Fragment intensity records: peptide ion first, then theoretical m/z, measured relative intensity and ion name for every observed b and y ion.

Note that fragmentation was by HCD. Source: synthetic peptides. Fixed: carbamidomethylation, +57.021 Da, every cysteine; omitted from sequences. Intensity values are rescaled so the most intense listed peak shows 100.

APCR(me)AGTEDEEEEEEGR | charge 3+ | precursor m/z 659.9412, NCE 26
232.140 34 y2
361.183 10 y3
364.679 10 b7^2+
374.659 9 y6^2+
429.200 30 b8^2+
486.714 62 b9^2+
490.226 41 y4
499.245 10 b4
551.235 76 b10^2+
615.756 93 b11^2+
619.268 62 y5
627.303 12 b6
680.278 48 b12^2+
728.351 8 b7
744.799 32 b13^2+
748.311 100 y6
857.393 15 b8
877.353 69 y7
905.363 28 y15^2+
972.420 28 b9
1006.396 14 y8
1101.463 10 b10
1121.423 13 y9

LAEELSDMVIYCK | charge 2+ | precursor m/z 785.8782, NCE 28
147.113 12 y1
185.128 63 b2
307.143 47 y2
314.171 29 b3
443.214 40 b4
470.207 76 y3
556.298 5 b5
583.291 52 y4
682.359 18 y5
758.357 4 b7
813.400 23 y6
889.397 4 b8
928.427 36 y7
988.466 4 b9
1015.459 100 y8
1128.543 46 y9
1257.585 28 y10
1386.628 21 y11
1457.665 5 y12

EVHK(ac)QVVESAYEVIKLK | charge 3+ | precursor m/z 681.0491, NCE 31
147.113 28 y1
229.118 19 b2
260.197 19 y2
332.674 13 b5^2+
366.177 6 b3
382.208 28 b6^2+
388.292 33 y3
431.743 9 b7^2+
446.779 26 y7^2+
482.297 13 y8^2+
496.264 8 b8^2+
501.376 29 y4
525.813 5 y9^2+
536.283 17 b4
539.780 7 b9^2+
590.335 9 y10^2+
600.444 38 y5
664.341 51 b5
729.487 60 y6
763.410 100 b6
838.485 6 y14^2+
862.478 30 b7
892.550 67 y7
963.587 30 y8
991.521 16 b8
1050.619 43 y9
1078.553 7 b9
1179.662 47 y10
1278.730 6 y11

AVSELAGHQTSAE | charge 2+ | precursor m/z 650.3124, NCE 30
148.060 91 y1
171.113 95 b2
219.098 71 y2
258.145 24 b3
306.130 11 y3
383.198 11 b8^2+
387.187 34 b4
457.222 15 y9^2+
500.271 12 b5
729.316 54 y7
800.353 78 y8
893.448 30 b9
913.437 50 y9
994.495 36 b10
1042.480 14 y10
1081.527 29 b11
1129.512 100 y11
1152.564 13 b12

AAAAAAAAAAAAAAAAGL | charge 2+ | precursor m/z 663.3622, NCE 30
132.102 10 y1
143.081 14 b2
189.123 22 y2
214.119 31 b3
260.160 15 y3
285.156 47 b4
331.198 4 y4
356.193 64 b5
402.235 4 y5
427.230 82 b6
498.267 100 b7
569.304 58 b8
640.341 52 b9
686.383 3 y9
711.378 41 b10
757.420 3 y10
782.416 30 b11
853.453 22 b12
924.490 13 b13
995.527 6 b14
1066.564 2 b15

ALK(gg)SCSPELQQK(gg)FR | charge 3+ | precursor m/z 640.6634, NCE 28
175.119 11 y1
185.128 55 b2
322.187 14 y2
427.266 28 b3
467.267 7 y6^2+
494.232 4 b8^2+
514.298 7 b4
550.774 5 b9^2+
564.325 21 y3
580.315 27 y8^2+
623.831 7 y9^2+
692.384 41 y4
747.362 15 y11^2+
761.361 15 b6
820.442 32 y5
868.431 100 y12^2+
933.526 20 y6
987.456 19 b8
1062.569 6 y7
1100.541 7 b9
1159.622 17 y8

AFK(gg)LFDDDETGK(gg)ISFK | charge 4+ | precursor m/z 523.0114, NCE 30
147.113 36 y1
219.113 35 b2
231.129 14 b3^2+
247.652 1 y4^2+
265.157 4 y6^3+
287.671 3 b4^2+
294.181 32 y2
361.205 4 b5^2+
368.721 10 y5^2+
381.213 100 y3
397.232 14 y6^2+
418.719 1 b6^2+
447.756 26 y7^2+
461.251 75 b3
494.297 64 y4
505.904 3 y12^3+
512.277 5 y8^2+
569.791 15 y9^2+
570.277 14 b13^3+
574.335 50 b4
599.288 10 b14^3+
624.311 6 y14^3+
627.304 19 y10^2+
673.334 3 y15^3+
677.302 2 b11^2+
684.818 44 y11^2+
721.403 6 b5
736.435 22 y5
758.352 29 y12^2+
793.457 84 y6
814.894 8 y13^2+
836.430 2 b6
894.504 64 y7
1023.547 12 y8
1066.484 2 b8
1138.574 8 y9
1195.527 2 b9
1253.601 5 y10
1368.628 4 y11

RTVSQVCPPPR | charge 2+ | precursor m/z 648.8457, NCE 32
175.119 22 y1
272.172 8 y2
336.195 13 b6^2+
369.224 8 y3
416.211 23 b7^2+
464.737 19 b8^2+
466.277 53 y4
572.315 9 b5
626.308 22 y5
671.383 20 b6
725.376 8 y6
831.414 100 b7
928.467 10 b8
940.467 15 y8
1039.535 15 y9
1122.572 8 b10
1140.583 65 y10

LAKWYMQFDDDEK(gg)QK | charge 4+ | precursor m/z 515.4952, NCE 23
147.113 12 y1
185.128 18 b2
259.158 4 y3^2+
275.171 17 y2
313.223 3 b3
323.680 4 y4^2+
331.687 2 b5^2+
380.172 7 y8^3+
381.193 10 y5^2+
397.207 14 b6^2+
422.858 3 y9^3+
438.707 10 y6^2+
461.236 20 b7^2+
466.538 6 y10^3+
496.220 18 y7^2+
499.303 6 b4
517.309 32 y3
534.770 4 b8^2+
569.754 69 y8^2+
592.284 5 b9^2+
595.603 4 b13^3+
625.617 46 y13^3+
633.784 32 y9^2+
638.289 2 b14^3+
646.352 12 y4
649.297 100 y14^3+
649.797 6 b10^2+
662.366 28 b5
699.304 12 y10^2+
707.311 16 b11^2+
761.379 9 y5
771.832 2 b12^2+
780.835 5 y11^2+
793.407 17 b6
873.875 6 y12^2+
876.406 9 y6
921.465 7 b7
991.433 8 y7
1138.501 5 y8